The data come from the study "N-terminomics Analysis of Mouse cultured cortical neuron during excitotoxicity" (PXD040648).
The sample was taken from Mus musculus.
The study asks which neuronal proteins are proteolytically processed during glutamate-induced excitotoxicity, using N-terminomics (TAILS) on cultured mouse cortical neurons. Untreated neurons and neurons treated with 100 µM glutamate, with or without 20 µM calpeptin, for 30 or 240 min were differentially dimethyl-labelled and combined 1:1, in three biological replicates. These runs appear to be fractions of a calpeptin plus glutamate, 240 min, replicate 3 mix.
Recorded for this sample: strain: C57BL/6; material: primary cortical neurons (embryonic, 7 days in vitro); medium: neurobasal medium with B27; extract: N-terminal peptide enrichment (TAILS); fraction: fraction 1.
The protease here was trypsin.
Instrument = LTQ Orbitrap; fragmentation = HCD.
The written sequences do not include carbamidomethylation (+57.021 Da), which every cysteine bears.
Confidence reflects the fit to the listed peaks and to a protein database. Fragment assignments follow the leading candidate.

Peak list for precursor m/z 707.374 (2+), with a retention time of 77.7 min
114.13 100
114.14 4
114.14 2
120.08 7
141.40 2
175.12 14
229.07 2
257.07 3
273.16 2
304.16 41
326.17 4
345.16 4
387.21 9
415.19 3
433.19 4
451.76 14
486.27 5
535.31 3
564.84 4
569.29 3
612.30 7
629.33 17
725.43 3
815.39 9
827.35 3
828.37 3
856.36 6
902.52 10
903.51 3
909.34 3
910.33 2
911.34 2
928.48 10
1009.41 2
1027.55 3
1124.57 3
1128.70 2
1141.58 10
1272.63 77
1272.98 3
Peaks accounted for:
ion	m/z
y1	175.12
y2	304.16
y5	629.33
y7	815.39
y8	928.48
y9	1027.55
y10	1141.58
y11	1272.63
b2	273.16
b3	387.21
b4	486.27
y5-17	612.30
y10-17	1124.57
a1	114.13
internal PID	326.17
internal MNV	345.16
Candidate sequences: {"[Dimethyl]-IMNVIGEPIDER": "90%"}
Mods: dimethylation on the N-terminus; Monoisotopic mass: 1412.7334 Da; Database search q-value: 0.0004; Protein: ATP synthase F(1) complex catalytic subunit beta, mitochondrial (Atp5f1b, P56480); Protein positions: 144-155; Protein's organism: Mus musculus; Order taken from the database: G6-E7, P8-D10